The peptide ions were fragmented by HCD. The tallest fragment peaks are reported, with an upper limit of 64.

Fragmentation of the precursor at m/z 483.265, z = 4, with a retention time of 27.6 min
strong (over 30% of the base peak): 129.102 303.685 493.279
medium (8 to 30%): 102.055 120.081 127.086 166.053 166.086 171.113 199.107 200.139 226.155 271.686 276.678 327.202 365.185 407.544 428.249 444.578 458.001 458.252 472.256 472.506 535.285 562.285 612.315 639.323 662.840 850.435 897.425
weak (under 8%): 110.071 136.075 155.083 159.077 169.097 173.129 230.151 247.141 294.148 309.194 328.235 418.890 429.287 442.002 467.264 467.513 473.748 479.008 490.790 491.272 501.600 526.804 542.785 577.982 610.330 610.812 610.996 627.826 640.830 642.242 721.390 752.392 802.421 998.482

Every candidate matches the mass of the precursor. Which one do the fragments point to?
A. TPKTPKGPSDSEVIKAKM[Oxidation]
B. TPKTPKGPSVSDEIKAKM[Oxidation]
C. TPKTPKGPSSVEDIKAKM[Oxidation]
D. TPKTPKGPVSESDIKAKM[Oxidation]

TPKTPKGPSSVEDIKAKM[Oxidation], labeled C.

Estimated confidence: near certain, 99%
Fragment ions: 102.055 [Imm-E]; 127.086 [int. GP-CO]; 155.083 [int. GP]; 166.053 [y1]; 171.113 [a2]; 199.107 [b2]; 200.139 [int. KA]; 226.155 [int. PK]; 230.151 [y2-CH4SO]; 247.141 [y4++]; 271.686 [y5-CH4SO++]; 294.148 [y2]; 303.685 [y5++]; 309.194 [b3-H2O]; 327.202 [b3]; 328.235 [int. KAK]; 365.185 [y3]; 407.544 [y11+++]; 428.249 [b4]; 458.001 [y17++++]; 458.252 [y17++++ M+1]; 467.264 [prec-CH4SO++++]; 467.513 [prec-CH4SO++++ M+1]; 479.008 [prec-NH3++++]; 491.272 [b10++]; 493.279 [y4]; 501.600 [y14+++]; 535.285 [y15+++]; 562.285 [y10++]; 577.982 [y16+++]; 610.330 [y17+++]; 610.812 [y11++]; 639.323 [y12++]; 662.840 [b13++]; 721.390 [y6]; 802.421 [y15++]; 850.435 [y7]